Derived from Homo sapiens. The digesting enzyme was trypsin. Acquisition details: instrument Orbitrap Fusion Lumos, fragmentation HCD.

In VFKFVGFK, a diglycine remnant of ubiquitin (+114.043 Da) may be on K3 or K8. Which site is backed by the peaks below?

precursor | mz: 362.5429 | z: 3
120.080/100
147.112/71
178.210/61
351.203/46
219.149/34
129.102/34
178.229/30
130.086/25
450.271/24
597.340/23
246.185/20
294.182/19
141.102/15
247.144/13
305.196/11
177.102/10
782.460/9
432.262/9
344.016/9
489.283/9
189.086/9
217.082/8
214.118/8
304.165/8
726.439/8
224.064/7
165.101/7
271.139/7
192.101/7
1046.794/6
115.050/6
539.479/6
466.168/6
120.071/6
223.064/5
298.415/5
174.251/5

y1 at 147.112, y3 at 351.203 and y4 at 450.271 will fit K3 but will not fit K8. It is on K3, making the peptide VFK[GG]FVGFK.

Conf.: 0.99
Identified fragments:
y1 147.112
y2 294.182
y3 351.203
y4 450.271
y5 597.340
b2 247.144
b3 489.283
y1-H2O 129.102
y1-NH3 130.086
y4-H2O 432.262
a2 219.149
int. FVG 304.165
immonium F 120.080